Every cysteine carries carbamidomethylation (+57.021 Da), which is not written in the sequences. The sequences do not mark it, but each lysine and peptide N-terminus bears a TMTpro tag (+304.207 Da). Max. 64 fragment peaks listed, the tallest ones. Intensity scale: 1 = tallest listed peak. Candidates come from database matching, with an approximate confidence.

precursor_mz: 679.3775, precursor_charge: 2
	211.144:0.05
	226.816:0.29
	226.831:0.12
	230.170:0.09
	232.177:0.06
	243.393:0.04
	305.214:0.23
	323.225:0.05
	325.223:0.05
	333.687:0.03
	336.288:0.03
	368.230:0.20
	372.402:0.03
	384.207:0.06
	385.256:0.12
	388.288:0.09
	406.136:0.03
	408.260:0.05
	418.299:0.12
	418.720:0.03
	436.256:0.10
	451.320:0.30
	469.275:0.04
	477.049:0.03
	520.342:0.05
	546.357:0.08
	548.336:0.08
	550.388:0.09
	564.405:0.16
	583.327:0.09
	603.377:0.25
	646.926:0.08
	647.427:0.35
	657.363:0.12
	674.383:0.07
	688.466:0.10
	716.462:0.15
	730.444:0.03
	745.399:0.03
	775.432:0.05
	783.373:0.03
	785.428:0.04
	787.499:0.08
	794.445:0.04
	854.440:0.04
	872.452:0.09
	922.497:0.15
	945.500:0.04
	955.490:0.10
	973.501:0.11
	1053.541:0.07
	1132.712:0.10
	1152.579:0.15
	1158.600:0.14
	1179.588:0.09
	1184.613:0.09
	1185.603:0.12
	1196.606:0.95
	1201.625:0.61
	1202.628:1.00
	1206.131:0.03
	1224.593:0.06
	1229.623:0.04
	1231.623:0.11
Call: MFTTSTPLR
Reliability: 99%
Precursor mass error: +0.6 ppm
Share of listed intensity explained: 20%
Backbone bonds with an ion: 6 of 8
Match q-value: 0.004
Protein match: Two-component response regulator (Bd0233, Q6MR66)
Residues the ladder does not order: P7-R9
Fragment annotation:
305.21 → intact tag
368.23 → y(3)-NH3
385.26 → y(3)
408.26 → a(1)
436.26 → b(1)
469.28 → y(4)-NH3
583.33 → b(2)
657.36 → y(6)-NH3
674.38 → y(6)
775.43 → y(7)
785.43 → b(4)
854.44 → b(5)-H2O
872.45 → b(5)
922.50 → y(8)
945.50 → a(6)
955.49 → b(6)-H2O
973.50 → b(6)

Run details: Digestion: trypsin. Measurements were performed with Orbitrap Fusion Lumos as the instrument.